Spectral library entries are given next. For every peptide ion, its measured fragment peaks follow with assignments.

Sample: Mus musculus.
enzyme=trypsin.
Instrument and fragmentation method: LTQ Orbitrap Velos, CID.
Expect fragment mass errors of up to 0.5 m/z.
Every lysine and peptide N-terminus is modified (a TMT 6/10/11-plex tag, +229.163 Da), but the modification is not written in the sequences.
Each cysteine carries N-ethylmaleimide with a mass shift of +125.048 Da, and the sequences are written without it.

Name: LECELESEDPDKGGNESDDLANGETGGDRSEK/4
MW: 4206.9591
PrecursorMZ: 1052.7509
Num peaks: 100
374.87 36 y4 2+
376.02 17
539.99 35 y8 2+
686.47 16
782.05 132 y13 2+
782.97 46
785.95 18
829.47 20
839.62 98 y14 2+
840.32 23
840.94 15
842.11 13
859.03 124
859.98 47
865.78 486 y21 3+
866.57 35
875.02 93
880.46 145
881.58 24
898.26 13
911.90 15
917.47 14
919.45 13
924.42 12
930.63 118
931.66 27
936.42 999 y23 3+
937.27 146
938.18 34
940.75 39 y16 2+
942.51 20 b5
943.59 15 b5 13C
956.21 13
974.62 54
996.13 16
1010.02 18
1014.36 29
1021.10 60
1022.11 19
1029.64 13
1031.70 13
1032.67 38
1035.98 13
1037.15 235
1038.17 49
1044.32 23
1071.57 40 b6
1072.42 18 b6 13C
1090.55 18
1119.26 25 y20 2+
1120.00 14
1127.93 30
1166.04 21
1206.73 12
1210.93 14
1217.24 15
1219.33 21
1220.49 23
1244.57 35
1245.56 15
1246.65 32
1266.30 24 b18 2+
1267.05 29
1278.49 14
1287.39 26
1288.31 36
1289.74 56
1306.26 15
1312.04 20
1318.41 20
1320.37 18
1321.48 32
1324.11 82
1325.30 26
1326.22 17
1327.16 33
1331.19 16
1339.40 21
1340.35 23
1344.26 13
1345.28 24
1346.12 47
1347.13 14
1350.97 20
1351.85 99
1352.73 52
1380.38 13
1402.54 317 b9
1403.51 266 b9 13C
1404.49 100
1405.44 21
1565.98 19
1570.64 38
1571.59 50
1572.65 16
1614.64 49 b11
1615.60 45 b11 13C
1616.65 34
1729.71 15
1731.02 18
Confidence: almost certain

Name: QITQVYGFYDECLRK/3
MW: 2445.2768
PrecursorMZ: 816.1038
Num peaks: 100
330.27 75 a1
358.21 303 b1
359.18 68
376.33 192 y1
437.49 228 y4 2+
471.31 176 b2
489.40 71
501.93 737
502.67 138
506.04 65
562.44 124
645.34 62 y3
690.28 66
700.55 143 b4
701.35 78 b4 13C
719.55 140
720.26 89
726.20 59
741.53 63
742.53 155
743.34 232 y9 2+
744.74 223
751.14 69
757.51 77
758.27 70
759.45 74
760.36 143
763.35 298
764.12 60
764.78 149
776.17 138
788.58 81
789.44 62
793.78 85
795.09 71
799.35 310 b5
800.40 132 b5 13C
801.33 71
802.28 167
804.49 86
805.50 88
810.19 122 prec-H2O 3+
820.54 60
824.76 129 y10 2+
831.64 137
834.02 66
836.57 124
841.19 103
844.86 59
848.31 65
856.33 67
866.15 80
867.16 64
870.62 68
873.62 121 y4
874.42 209 y11 2+
890.39 109
927.69 126
929.79 101
938.06 138 y12 2+
943.51 65
950.61 60
962.60 169 b6
963.61 134
966.97 79
980.07 85
985.49 61 y5-NH3
988.77 721 y13 2+
989.57 206
999.55 65
1002.62 88 y5
1003.53 80
1010.47 79
1013.67 145
1014.32 86
1019.58 132 b7
1020.58 115
1027.87 64
1036.29 239 b14 2+ or y14-H2O 2+
1037.10 111
1044.83 198
1045.44 738 y14 2+
1046.17 198
1093.66 71
1100.83 274
1109.47 199
1114.99 60
1117.39 70 y6
1136.69 184
1138.18 105
1145.28 999
1146.28 908
1147.12 700
1148.32 76
1167.51 76
1305.56 76
1444.63 213 b10
1445.73 219 b10 13C
1484.76 104 y9
1648.66 72
Confidence: almost certain

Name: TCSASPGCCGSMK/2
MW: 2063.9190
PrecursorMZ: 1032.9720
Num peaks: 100
331.23 21 b1
376.32 44 y1
559.33 30 b2
618.36 29 a3
646.27 68 b3
651.43 26 y4
689.37 44 a4
690.41 17
699.36 24 b4-H2O
717.32 123 b4
766.51 19
774.16 18
776.39 46 a5
786.33 38 b5-H2O
804.34 276 b5
805.43 42 b5 13C
870.01 17
871.81 17
879.35 50 y5
904.13 18
917.18 58
919.12 22
924.75 29
936.52 17
938.00 19
944.45 26
945.52 24
946.90 61
950.50 36
951.77 30
953.46 108
954.50 42
955.44 23
958.45 26 b7
968.35 26
969.25 31
971.22 33
979.35 22
980.88 28
984.13 23
985.31 22
988.99 68
990.29 35
992.33 36
994.26 21
997.75 26
1000.27 32
1001.10 100
1002.02 165
1003.15 40
1007.84 22
1008.71 21
1009.76 34
1010.94 999
1012.02 146
1013.15 39
1014.63 30
1016.87 19
1017.87 59
1018.68 26
1022.38 19
1023.91 93 prec-H2O 2+
1024.90 29
1107.37 35 y6
1108.44 18 y6 13C
1109.27 21
1158.59 32
1164.41 53 y7
1165.46 17 y7 13C
1186.42 32 b8
1241.50 18
1260.78 18
1261.48 507 y8
1262.45 110 y8 13C
1263.45 55
1324.48 21
1348.54 152 y9
1349.50 28 y9 13C
1350.61 19
1419.52 72 y10
1420.70 23 y10 13C
1421.57 17
1470.27 25
1471.40 22
1506.50 64 y11
1558.49 34 b11
1689.52 30 b12
1690.63 20 b12 13C
1707.67 24
1734.62 72 y12
1817.84 18
1835.57 53
1837.71 20
1906.63 49
1907.61 105
1908.64 90
1909.65 127
1910.62 65
1911.66 27
1912.62 18
Confidence: almost certain

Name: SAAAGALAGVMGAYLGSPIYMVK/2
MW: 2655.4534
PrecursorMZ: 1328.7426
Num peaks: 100
530.33 221 b4
587.26 277 b5
606.42 196 y3
630.40 119 a6
658.42 363 b6
659.28 140 b6 13C
769.48 239 y4
771.40 527 b7
842.43 631 b8
843.49 169 b8 13C
899.49 509 b9
959.03 417
970.71 160
979.54 562 y6
998.52 759 b10
999.62 191 b10 13C
1045.16 182
1066.53 373 y7
1067.62 174 y7 13C
1085.59 116
1123.58 858 y8
1124.69 224 y8 13C
1129.56 521 b11
1130.65 193 b11 13C
1147.65 139
1157.49 585
1164.13 203
1185.67 179
1186.54 389 b12
1192.29 156
1197.66 122
1201.58 125
1214.25 168
1229.89 200
1235.94 194
1236.70 595 y9
1237.75 185 y9 13C
1239.04 139
1251.53 123
1252.54 343
1253.72 394
1254.46 115
1255.68 220
1256.80 120
1257.68 584 b13
1258.58 168 b13 13C
1262.18 262
1263.25 151
1269.21 159
1270.42 195
1285.68 132
1291.20 139
1292.29 165
1294.98 141
1296.15 146
1297.27 293
1306.77 999
1307.64 404
1310.53 138
1311.37 123
1313.71 162
1334.27 223
1349.91 116
1381.70 167 y10-H2O
1392.05 216
1392.69 153 a14
1399.73 601 y10
1400.63 170 y10 13C
1407.43 119
1420.71 579 b14
1421.64 173 b14 13C
1424.69 144
1459.62 217
1463.10 120
1470.73 272 y11
1471.72 220 y11 13C
1522.95 142
1527.73 708 y12
1528.72 350 y12 13C
1529.74 117
1533.73 635 b15
1534.68 291 b15 13C
1535.88 140
1542.62 115
1553.04 155
1558.32 135
1590.83 297 b16
1591.85 134 b16 13C
1619.62 118
1658.74 871 y13
1659.65 336 y13 13C
1660.69 248
1677.76 560 b17
1678.73 157 b17 13C
1814.79 570 y15
1815.78 222 y15 13C
1885.80 623 y16
1886.80 152 y16 13C
1887.92 233 b19
1998.81 183
Confidence: almost certain

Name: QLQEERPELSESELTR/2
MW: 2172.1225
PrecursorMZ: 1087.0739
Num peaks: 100
389.27 95 y3
471.45 58
599.40 108 b3
605.40 265 y5
700.35 70 a4
723.26 82 y12 2+
728.40 342 b4
821.40 59 y7
857.42 366 b5
858.40 84 b5 13C
872.31 86
878.98 56
892.90 152 b13 2+
897.83 50
900.38 47
908.48 118 y15 2+
912.38 309
927.88 50
934.44 320 y8
935.32 103 y8 13C
944.25 64
949.36 124
950.35 45
951.50 46
954.65 53
955.64 50
963.70 66
964.72 60
970.60 51
971.45 162
972.53 53
973.74 57
978.17 66
979.10 61
980.01 201
985.62 59 a6
991.07 90
992.01 135
996.42 54 b6-NH3
998.53 45
999.97 300 b15 2+
1001.08 111
1004.79 69
1005.50 61
1008.30 138
1009.08 316
1010.07 117
1013.51 228 b6
1023.36 54
1025.41 54
1027.69 57
1033.97 704
1034.96 95
1039.29 87
1043.00 64
1048.10 281
1049.14 109
1056.17 130
1057.05 999
1057.99 314
1061.17 46
1062.92 56
1063.73 46
1065.12 218
1066.08 190
1067.46 59
1069.07 108
1070.04 370
1071.02 180
1072.06 97
1078.15 322 prec-H2O 2+
1079.30 81
1142.46 88 y10-H2O
1160.48 436 y10
1161.51 139 y10 13C
1162.59 104
1211.69 51 a8
1212.61 52
1239.62 348 b8
1240.61 75 b8 13C
1244.55 87
1299.56 75 y11-NH3
1316.65 239 y11
1317.63 53 y11 13C
1359.06 68
1368.01 890
1368.82 48
1427.71 69 y12-H2O
1428.66 69 y12-NH3
1439.74 49 b10
1445.62 166 y12
1446.53 58 y12 13C
1540.78 47 a11
1550.73 90 b11-H2O
1568.69 352 b11
1569.81 83 b11 13C
1570.75 46
1755.85 52
1784.76 190 b13
1998.74 133
Confidence: almost certain

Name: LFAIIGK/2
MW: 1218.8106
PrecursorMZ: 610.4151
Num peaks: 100
230.21 284
315.21 103 a1
343.22 329 b1
376.29 477 y1
404.49 135
433.31 616 y2
471.29 111
473.29 848
474.33 244
490.32 396 b2
491.28 225
515.03 125
517.06 150
519.12 308
519.90 104
533.23 120
546.39 766 y3
547.32 119 y3 13C
549.37 103
553.62 159
561.34 705 b3
562.18 227 b3 13C
563.40 593
565.56 141
566.59 206
568.73 114
573.23 988
574.45 232
582.08 148
582.93 155
584.51 200
585.54 464
586.52 175
587.40 156
589.09 128
589.97 107
591.06 220
591.72 999
592.77 166
595.77 173
596.67 133
598.95 129
601.41 395 prec-H2O 2+
603.43 127
616.30 869
617.23 110
620.12 157
637.66 418
638.53 291
640.05 158
644.66 686
646.44 151
647.34 155
659.46 358 y4
660.40 136 y4 13C
662.71 114
671.20 320
674.45 584 b4
679.36 138
682.61 149
683.44 218
690.10 179
692.32 154
695.54 105
697.51 280
698.49 254
701.65 448
717.64 133
730.47 463 y5
731.54 210 y5 13C
733.70 154
747.24 127
749.23 625
750.21 219
751.15 114
755.52 120
771.53 239
779.30 128
787.50 456 b5
788.39 381
803.78 103
806.70 152
807.54 318
813.23 105
821.03 202
821.68 599
838.08 147
844.49 107 b6
859.13 294
877.58 792 y6
878.59 175 y6 13C
880.69 162
881.49 140
941.57 163
990.73 135
1061.65 171
1062.67 238
1063.65 144
1064.67 133
1065.64 174
Confidence: almost certain